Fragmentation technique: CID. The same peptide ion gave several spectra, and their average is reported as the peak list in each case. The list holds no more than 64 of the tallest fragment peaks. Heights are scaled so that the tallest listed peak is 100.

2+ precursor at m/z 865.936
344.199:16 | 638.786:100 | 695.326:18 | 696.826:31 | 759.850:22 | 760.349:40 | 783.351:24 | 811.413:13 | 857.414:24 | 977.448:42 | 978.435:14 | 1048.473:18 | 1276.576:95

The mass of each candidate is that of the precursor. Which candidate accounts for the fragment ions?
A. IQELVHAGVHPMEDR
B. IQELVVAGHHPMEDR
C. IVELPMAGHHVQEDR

Option C, IVELPMAGHHVQEDR.

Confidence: confident, 99%
Assigned peaks: 638.79 = y11 2+, 695.33 = y12 2+, 759.85 = y13 2+, 760.35 = y13 2+ 13C, 783.35 = y6, 811.41 = b8, 857.41 = precursor-NH3 2+, 977.45 = y8, 978.44 = y8 13C, 1048.47 = y9, 1276.58 = y11